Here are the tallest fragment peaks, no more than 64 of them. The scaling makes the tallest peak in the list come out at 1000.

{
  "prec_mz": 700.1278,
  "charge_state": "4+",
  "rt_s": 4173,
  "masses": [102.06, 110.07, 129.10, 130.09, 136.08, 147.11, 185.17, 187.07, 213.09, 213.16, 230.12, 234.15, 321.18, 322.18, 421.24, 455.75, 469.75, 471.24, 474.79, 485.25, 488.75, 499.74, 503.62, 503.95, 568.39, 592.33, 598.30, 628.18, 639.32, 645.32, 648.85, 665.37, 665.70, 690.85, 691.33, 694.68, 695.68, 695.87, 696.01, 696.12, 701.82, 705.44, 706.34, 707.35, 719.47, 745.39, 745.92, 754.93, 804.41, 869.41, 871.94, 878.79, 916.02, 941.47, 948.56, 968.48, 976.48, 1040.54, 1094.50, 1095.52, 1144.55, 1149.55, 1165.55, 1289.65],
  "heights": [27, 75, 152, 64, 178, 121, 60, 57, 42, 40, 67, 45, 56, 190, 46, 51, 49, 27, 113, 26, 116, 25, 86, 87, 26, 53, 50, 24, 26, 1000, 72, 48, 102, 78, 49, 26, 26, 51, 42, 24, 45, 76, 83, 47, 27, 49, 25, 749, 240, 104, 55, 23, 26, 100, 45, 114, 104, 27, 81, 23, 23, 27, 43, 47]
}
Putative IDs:
1. (ac)-KESYSVYVYKVLKQVHPDTGISSK (prob. 0.90)
Chemical formula: C128H201N31O39
Calculated mass: 2796.4698 Da
Intensity explained: 65%
Bonds covered: 11 of 23
Observed mass: 2796.482 Da
Order not shown by the fragments: K1-V8, Y9-K10, V11-L12, K13-Q14, T19-I21
Explained peaks: 102.06 imm E, 110.07 imm H, 129.10 y1-H2O, 130.09 y1-NH3, 136.08 imm Y, 147.11 y1, 185.17 internal-VL-CO, 213.09 internal-PD, 213.16 internal-VL, 234.15 y2, 321.18 y3, 471.24 y9(2+), 499.74 b8(2+), 503.62 y14(3+), 503.95 y14(3+) isotope, 592.33 y6, 645.32 b10(2+), 648.85 y12(2+), 665.37 b16(3+), 665.70 b16(3+) isotope, 695.87 p-NH3(4+), 696.12 p-NH3(4+) isotope, 707.35 y7, 745.92 y14-H2O(2+), 754.93 y14(2+), 804.41 y8, 941.47 y9, 1040.54 y10, 1289.65 b10

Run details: The analysed material came from Homo sapiens. The sample: material: formalin-fixed paraffin-embedded tumor tissue; clinical group: diffuse large B-cell lymphoma; mixed: patient tumor and super-SILAC cell line standard; extract: tryptic peptides, strong anion exchange fractionation. Protein digestion was performed with trypsin. The technique used to fragment the peptides was HCD.